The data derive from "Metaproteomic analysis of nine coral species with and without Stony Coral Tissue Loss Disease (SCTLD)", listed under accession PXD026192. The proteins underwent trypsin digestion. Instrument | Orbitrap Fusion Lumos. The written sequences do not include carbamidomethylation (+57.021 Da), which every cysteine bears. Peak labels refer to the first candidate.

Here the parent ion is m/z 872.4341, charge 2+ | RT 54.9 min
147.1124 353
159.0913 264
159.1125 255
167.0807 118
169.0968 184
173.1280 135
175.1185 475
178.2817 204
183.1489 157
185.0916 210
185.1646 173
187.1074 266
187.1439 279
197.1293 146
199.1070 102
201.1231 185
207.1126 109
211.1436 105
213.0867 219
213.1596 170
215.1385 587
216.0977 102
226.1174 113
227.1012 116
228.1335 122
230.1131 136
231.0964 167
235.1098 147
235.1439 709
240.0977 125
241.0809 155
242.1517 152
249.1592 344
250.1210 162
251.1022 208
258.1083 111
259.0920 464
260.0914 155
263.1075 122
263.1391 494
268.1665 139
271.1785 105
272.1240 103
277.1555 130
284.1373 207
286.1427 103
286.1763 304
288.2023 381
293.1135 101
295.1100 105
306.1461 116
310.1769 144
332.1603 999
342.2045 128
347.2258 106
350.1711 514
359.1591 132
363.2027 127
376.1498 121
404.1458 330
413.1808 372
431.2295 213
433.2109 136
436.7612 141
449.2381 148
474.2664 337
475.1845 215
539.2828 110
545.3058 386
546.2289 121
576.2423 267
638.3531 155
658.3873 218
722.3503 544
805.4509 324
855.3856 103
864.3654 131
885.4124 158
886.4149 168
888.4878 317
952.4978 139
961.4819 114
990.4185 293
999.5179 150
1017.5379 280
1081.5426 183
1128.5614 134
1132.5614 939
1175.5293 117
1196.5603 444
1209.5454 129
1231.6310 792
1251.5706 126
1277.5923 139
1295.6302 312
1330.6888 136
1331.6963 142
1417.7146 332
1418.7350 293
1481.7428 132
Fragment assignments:
| m/z | ion |
|---|---|
| 175.1185 | y1 |
| 235.1439 | a2 |
| 240.0977 | internal-AGE-H2O |
| 242.1517 | internal-LAG |
| 258.1083 | internal-AGE |
| 263.1391 | b2 |
| 268.1665 | internal-SVV-H2O |
| 271.1785 | y2-NH3 |
| 286.1763 | internal-SVV |
| 288.2023 | y2 |
| 332.1603 | b3-H2O |
| 350.1711 | b3 |
| 431.2295 | b4-H2O |
| 449.2381 | b4 |
| 474.2664 | y4 |
| 545.3058 | y5 |
| 658.3873 | y6 |
| 805.4509 | y7 |
| 888.4878 | y8-CH4SO |
| 952.4978 | y8 |
| 1017.5379 | y9-CH4SO |
| 1081.5426 | y9 |
| 1132.5614 | y10-CH4SO |
| 1196.5603 | y10 |
| 1231.6310 | y11-CH4SO |
| 1295.6302 | y11 |
| 1481.7428 | y13 |
Interpretation: VYSVVDEM(+15.99)FLAGELR
Probability: 50%
Not ruled out: VYSVVDEM(+15.99)FLAGEIR - 50%
The I/L forms fit the peaks equally well.